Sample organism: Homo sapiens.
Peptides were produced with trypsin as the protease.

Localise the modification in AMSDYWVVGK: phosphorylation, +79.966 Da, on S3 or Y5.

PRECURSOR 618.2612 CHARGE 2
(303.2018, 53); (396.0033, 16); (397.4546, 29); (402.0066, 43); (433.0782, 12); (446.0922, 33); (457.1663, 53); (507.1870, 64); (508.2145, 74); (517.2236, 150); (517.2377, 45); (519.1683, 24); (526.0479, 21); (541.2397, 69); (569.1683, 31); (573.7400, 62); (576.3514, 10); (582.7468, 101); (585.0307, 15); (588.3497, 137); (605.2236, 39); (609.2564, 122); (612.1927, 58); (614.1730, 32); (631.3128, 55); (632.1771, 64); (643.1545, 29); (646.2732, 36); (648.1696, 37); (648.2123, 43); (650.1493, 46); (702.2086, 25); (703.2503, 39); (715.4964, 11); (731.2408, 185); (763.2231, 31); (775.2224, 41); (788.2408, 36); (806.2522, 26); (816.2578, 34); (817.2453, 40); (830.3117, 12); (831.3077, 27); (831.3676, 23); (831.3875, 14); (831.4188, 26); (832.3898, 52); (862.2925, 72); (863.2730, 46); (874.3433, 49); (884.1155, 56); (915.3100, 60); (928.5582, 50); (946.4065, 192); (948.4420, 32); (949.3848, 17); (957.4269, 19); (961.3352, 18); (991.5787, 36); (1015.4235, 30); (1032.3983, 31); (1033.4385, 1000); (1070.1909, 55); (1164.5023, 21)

Agreement with y6 at 831.3875 and y7 at 946.4065 is found for Y5 but not for S3. The answer is Y5, corresponding to AMSDY[Phospho]WVVGK.

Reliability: 0.99
Marked peaks:
m/z 303.2018: y3
m/z 508.2145: y8-18(2+)
m/z 517.2236: y8(2+)
m/z 573.7400: y9-18(2+)
m/z 582.7468: y9(2+)
m/z 588.3497: y5
m/z 609.2564: precursor-18(2+)
m/z 632.1771: int. SDY[Phospho]W
m/z 648.1696: b5
m/z 816.2578: b6-18
m/z 831.3875: y6
m/z 915.3100: b7-18
m/z 946.4065: y7
m/z 1015.4235: y8-18
m/z 1032.3983: b8
m/z 1033.4385: y8
m/z 1164.5023: y9